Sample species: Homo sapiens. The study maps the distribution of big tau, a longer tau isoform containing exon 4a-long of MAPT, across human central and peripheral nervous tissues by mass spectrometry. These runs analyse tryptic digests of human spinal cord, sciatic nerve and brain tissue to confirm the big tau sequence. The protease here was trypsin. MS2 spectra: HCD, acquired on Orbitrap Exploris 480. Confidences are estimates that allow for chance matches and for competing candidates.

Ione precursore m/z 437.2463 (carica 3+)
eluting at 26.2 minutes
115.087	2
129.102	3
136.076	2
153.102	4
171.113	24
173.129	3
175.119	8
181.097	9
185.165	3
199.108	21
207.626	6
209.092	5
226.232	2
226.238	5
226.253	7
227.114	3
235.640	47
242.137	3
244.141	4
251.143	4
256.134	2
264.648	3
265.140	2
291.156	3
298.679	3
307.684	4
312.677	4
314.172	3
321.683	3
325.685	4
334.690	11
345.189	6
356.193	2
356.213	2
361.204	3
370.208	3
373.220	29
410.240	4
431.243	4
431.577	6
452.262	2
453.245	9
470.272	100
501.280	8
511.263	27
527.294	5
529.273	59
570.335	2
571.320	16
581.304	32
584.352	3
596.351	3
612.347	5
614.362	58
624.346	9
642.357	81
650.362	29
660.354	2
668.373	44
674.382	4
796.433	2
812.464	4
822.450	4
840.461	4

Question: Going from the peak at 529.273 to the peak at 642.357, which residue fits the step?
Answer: Gap 113.084: leucine or isoleucine (L/I), residue mass 113.084.

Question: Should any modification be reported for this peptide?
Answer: No, there is none to report.

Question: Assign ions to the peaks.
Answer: 175.119 y1 | 373.220 y3 | 470.272 y4 | 235.640 y4²⁺ | 571.320 y5 | 668.373 y6 | 334.690 y6²⁺ | 244.141 b2 | 345.189 b3 | 529.273 b5 | 265.140 b5²⁺ | 642.357 b6 | 321.683 b6²⁺ | 370.208 b7²⁺ | 840.461 b8 | 356.193 y3-NH3 | 452.262 y4-H2O | 453.245 y4-NH3 | 650.362 y6-H2O | 325.685 y6-H2O²⁺ | 227.114 b2-NH3 | 511.263 b5-H2O | 256.134 b5-H2O²⁺ | 624.346 b6-H2O | 312.677 b6-H2O²⁺ | 361.204 b7-H2O²⁺ | 822.450 b8-H2O | 501.280 a5 | 614.362 a6 | 812.464 a8 | 431.243 parent-H2O³⁺ | 171.113 TP-CO internal | 181.097 TP-H2O internal | 199.108 TP internal | 431.577 parent-H2O³⁺+i

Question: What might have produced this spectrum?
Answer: SRTPSLPTPPTR
Estimated probability: 99%
Also possible: none